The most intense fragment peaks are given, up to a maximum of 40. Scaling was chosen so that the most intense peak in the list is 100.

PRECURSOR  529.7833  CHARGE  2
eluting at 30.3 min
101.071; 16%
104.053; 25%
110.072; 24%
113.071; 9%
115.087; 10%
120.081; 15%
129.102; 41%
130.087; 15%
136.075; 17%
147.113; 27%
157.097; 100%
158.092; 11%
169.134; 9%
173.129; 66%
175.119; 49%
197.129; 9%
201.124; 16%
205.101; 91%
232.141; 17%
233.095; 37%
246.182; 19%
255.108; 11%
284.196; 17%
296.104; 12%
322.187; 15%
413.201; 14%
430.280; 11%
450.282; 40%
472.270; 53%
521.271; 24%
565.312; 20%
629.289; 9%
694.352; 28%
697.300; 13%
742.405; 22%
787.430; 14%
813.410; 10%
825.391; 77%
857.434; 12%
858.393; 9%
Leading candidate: DRDLELAAR (very strong)
Modified residues: none
Formula: C43H75N15O16
Calculated mass: 1057.5516 Da
Intensity explained: 19%
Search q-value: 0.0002
Organism: Homo sapiens
Precursor neutral mass: 1057.552 Da
Ion assignments: [(158.092, "y1-NH3"), (175.119, "y1"), (255.108, "b2-NH3"), (430.280, "y4"), (472.270, "y8++"), (521.271, "precursor-NH3++"), (629.289, "b5"), (787.430, "y7"), (813.410, "b7")]

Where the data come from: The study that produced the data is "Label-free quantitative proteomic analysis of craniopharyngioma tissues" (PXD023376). Sample species: Homo sapiens. Frozen tumor tissue digested with trypsin; label-free nanoLC-MS/MS on Ultimate 3000 RSLC with EASY-Spray C18 50 cm column coupled to Q Exactive Plus, data-dependent top-15 HCD acquisition. Experimental condition: material: tumor tissue; clinical group: adamantinomatous craniopharyngioma. Digestion enzyme: trypsin. Instrument = Q Exactive Plus; fragmentation = HCD.